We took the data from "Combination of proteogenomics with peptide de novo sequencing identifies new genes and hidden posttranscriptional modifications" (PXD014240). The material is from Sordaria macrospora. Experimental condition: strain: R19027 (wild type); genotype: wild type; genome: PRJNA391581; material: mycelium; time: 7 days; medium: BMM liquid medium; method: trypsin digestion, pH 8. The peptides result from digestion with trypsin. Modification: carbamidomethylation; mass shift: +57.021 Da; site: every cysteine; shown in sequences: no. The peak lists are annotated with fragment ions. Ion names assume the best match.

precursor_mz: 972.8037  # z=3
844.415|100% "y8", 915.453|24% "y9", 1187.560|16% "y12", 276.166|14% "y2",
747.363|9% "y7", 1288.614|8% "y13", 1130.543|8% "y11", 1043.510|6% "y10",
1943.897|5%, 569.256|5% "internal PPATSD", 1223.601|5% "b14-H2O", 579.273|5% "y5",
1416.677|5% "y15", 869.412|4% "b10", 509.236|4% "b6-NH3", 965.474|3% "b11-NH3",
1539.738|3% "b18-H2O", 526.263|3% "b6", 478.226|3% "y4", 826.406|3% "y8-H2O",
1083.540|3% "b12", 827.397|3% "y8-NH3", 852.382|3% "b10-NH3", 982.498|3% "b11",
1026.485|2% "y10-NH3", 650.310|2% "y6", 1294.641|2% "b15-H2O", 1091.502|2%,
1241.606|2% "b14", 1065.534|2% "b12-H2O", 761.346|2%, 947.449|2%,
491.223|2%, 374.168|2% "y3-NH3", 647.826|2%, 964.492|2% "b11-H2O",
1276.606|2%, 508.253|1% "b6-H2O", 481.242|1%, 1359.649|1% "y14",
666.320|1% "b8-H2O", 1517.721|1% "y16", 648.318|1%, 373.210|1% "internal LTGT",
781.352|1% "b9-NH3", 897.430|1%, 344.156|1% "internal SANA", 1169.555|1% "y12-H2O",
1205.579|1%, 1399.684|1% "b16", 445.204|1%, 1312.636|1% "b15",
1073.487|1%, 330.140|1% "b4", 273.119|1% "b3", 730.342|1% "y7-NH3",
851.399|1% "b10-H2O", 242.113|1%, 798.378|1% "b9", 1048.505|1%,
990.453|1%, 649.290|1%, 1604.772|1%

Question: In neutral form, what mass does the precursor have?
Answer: A neutral mass of 2915.389 Da follows from (m/z − 1.00728) × 3.

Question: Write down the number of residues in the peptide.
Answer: It contains 32 residues.

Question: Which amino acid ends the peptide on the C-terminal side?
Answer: R, arginine.

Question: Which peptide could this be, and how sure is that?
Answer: TGNGPVSANALTGTASTGATGSQAPPATSDTR
Probability: 99%
Not ruled out: -